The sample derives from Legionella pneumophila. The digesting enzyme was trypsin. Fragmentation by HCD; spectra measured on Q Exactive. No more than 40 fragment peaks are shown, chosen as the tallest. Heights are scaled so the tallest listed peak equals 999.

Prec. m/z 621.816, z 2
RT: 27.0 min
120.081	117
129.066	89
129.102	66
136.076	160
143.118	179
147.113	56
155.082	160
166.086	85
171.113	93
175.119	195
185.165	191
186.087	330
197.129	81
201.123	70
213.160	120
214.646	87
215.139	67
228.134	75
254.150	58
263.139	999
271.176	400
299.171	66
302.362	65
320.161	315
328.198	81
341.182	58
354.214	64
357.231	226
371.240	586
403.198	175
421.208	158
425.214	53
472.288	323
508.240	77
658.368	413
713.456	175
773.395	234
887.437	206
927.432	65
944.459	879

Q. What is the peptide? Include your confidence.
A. AGGLGNDWTPVR (99%)

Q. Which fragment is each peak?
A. 129.066 (b2); 143.118 (internal GL-CO); 171.113 (internal GL); 175.119 (y1); 186.087 (b3); 197.129 (internal PV); 228.134 (internal GGL); 271.176 (a4); 299.171 (b4); 354.214 (y3-NH3); 371.240 (y3); 472.288 (y4); 658.368 (y5); 773.395 (y6); 887.437 (y7); 927.432 (y8-NH3); 944.459 (y8)

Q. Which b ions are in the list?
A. b2, b3 and b4.

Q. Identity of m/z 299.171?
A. The m/z 299.171 peak is b4, meaning the first 4 residues (AGGL), charge 1+.

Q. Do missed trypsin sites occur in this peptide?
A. None were missed.